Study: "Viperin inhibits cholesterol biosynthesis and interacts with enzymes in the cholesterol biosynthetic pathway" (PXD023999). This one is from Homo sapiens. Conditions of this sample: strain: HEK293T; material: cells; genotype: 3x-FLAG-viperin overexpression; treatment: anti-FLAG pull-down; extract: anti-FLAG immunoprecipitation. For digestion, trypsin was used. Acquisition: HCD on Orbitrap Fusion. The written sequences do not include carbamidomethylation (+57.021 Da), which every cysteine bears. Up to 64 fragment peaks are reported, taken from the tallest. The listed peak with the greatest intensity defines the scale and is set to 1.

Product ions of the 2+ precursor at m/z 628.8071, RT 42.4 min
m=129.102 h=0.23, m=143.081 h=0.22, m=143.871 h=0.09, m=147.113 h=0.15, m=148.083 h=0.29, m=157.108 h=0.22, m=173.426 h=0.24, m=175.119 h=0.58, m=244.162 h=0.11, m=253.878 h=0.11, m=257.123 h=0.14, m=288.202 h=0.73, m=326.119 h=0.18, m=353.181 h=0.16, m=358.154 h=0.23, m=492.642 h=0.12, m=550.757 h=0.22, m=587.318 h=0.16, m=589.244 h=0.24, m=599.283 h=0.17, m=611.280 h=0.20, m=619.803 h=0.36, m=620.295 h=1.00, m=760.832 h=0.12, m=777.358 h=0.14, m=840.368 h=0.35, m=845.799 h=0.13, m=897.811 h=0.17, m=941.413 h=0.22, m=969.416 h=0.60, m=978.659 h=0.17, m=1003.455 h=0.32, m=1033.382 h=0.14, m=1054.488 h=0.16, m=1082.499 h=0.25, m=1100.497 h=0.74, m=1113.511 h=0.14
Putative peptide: RPPEACEELR
ID confidence: 99%
Other possibilities: nothing close
Modifications: only the fixed ones; Calculated monoisotopic mass: 1255.5979 Da; Share of listed intensity explained: 58%; Cleavages seen: 6 of 9; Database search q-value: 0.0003; Protein match: Dynein axonemal assembly factor 5 (DNAAF5, Q86Y56); Protein's organism: Homo sapiens; Neutral mass: 1255.600 Da; Order taken from the database: P3-E4, A5-E7
Peak assignments: 175.119 y1; 288.202 y2; 777.358 y6; 1003.455 y8; 1100.497 y9; 550.757 y9^2; 840.368 b7; 969.416 b8; 1082.499 b9; 157.108 y1-18; 941.413 a8; 619.803 prec-18^2; 620.295 prec-17^2